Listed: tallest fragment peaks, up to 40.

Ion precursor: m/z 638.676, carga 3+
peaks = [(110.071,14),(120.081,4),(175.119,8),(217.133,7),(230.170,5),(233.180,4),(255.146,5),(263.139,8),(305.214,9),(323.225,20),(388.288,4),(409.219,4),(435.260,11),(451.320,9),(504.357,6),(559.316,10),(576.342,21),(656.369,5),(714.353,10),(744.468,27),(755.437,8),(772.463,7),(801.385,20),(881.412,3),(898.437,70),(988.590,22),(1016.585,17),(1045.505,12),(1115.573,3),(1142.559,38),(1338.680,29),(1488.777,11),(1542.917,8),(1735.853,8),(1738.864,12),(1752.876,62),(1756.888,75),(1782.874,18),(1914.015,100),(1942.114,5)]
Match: [TMTpro]-RDPVPFPSGSSGPGPR
Confidence: high
Intensity explained: 63%
Cleavages seen: 8 of 15
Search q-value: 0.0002
Observed mass: 1913.006 Da
Order not fixed by the main ion series: R1-D2, P3-V4, G9-G12, P13-P15
Labelled peaks:
120.08 F immonium
175.12 y1
255.15 y2-NH3
305.21 tag ion
409.22 y4-NH3
435.26 b5^2
559.32 b2-NH3
576.34 b2
656.37 b3-NH3
714.35 y8
744.47 a4
755.44 b4-NH3
772.46 b4
801.39 y9
881.41 y10-NH3
898.44 y10
988.59 a6
1016.59 b6
1045.51 y11
1142.56 y12
1338.68 y14
1488.78 b12
1914.02 p

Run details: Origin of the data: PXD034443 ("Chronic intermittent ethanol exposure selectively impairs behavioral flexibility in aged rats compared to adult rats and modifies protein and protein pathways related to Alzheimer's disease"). Sample: Rattus norvegicus. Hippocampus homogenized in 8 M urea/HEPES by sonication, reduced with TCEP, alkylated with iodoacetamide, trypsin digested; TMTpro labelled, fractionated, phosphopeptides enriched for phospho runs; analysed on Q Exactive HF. Sample details: material: hippocampus; time: aged (70 weeks old at start); tmt mix: ethanol gavage and water gavage rats; fraction: 24. Peptides were generated by digestion with trypsin. Measured on Q Exactive HF.